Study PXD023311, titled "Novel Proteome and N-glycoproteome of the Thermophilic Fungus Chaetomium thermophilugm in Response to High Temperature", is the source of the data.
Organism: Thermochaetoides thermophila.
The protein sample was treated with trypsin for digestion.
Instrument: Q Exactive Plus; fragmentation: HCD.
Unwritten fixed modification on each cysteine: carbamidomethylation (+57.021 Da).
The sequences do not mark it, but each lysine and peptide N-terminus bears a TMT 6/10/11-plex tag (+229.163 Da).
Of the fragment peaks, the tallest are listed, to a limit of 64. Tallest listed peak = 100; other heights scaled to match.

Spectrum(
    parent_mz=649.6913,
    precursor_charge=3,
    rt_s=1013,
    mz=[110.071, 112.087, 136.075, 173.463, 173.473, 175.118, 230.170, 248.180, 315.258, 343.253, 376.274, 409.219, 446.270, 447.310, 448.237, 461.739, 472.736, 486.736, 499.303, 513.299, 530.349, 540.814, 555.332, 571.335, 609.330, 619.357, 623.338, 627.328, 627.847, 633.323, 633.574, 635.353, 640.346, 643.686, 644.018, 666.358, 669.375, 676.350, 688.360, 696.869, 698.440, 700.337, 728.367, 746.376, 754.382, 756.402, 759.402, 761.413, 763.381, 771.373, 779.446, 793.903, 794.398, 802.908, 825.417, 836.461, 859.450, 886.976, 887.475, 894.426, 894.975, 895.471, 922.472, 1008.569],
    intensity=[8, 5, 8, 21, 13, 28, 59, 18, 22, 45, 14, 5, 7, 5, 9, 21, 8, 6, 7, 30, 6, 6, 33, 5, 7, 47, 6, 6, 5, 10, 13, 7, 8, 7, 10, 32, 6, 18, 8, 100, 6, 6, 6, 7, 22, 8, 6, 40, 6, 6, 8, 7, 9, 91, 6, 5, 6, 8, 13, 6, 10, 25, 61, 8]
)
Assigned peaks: 175.118 (y1 +R) | 728.367 (y8) | 825.417 (y9 +P) | 922.472 (y10 +P) | 461.739 (y10²⁺) | 756.402 (b5) | 513.299 (b7²⁺ +LR) | 761.413 (b13²⁺) | 886.976 (b16²⁺ +PPG) | 409.219 (y4-NH3) | 1008.569 (b7-NH3) | 643.686 (precursor-H2O³⁺) | 644.018 (precursor-NH3³⁺) | 112.087 (imm(R-NH3)) | 230.170 (intact tag) | 887.475 (b16²⁺ M+1)
Possible sequences:
* VPTN(+0.98)NLRPPTSGGPPGR (20%)
* VPTNN(+0.98)LRPPTSGGPPGR (20%)